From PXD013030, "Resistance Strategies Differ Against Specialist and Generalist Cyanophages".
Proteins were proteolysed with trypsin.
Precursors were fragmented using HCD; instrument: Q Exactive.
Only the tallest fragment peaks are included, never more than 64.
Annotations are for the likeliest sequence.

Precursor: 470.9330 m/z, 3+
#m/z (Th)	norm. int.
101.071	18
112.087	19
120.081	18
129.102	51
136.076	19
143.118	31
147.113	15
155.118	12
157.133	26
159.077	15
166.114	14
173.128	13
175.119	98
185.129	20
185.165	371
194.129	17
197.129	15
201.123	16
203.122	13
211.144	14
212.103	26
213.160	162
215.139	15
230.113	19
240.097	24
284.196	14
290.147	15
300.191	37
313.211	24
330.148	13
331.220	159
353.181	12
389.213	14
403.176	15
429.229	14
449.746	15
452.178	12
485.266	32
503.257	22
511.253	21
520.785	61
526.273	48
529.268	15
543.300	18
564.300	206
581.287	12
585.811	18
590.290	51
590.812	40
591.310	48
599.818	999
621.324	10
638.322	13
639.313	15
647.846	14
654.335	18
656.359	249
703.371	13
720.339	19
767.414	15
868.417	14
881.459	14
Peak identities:
ion	m/z
y1	175.119
y2	331.220
y2++	166.114
y4	543.300
y7++	449.746
y8++	485.266
y9++	520.785
y10++	564.300
y11++	599.818
y12++	656.359
b2	213.160
b3	284.196
y2-H2O	313.211
y4-NH3	526.273
y5-NH3	654.335
y6-NH3	767.414
y7-NH3	881.459
y11-H2O++	590.812
y11-NH3++	591.310
y12-NH3++	647.846
a2	185.165
int(LA-CO)	157.133
int(AS)	159.077
int(LA)	185.129
int(ASA-H2O)	212.103
int(ASA)	230.113
immonium Q	101.071
immonium R-NH3	112.087
Interpretation: VLASAANLQPDRR
Posterior probability: 99%
Mods: none | Formula: C59H103N21O19 | Mass error: +2.3 ppm | Cleavages seen: 9 of 12 | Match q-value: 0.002 | Measured neutral mass: 1409.777 Da | Order taken from the database: N7-Q9, P10-D11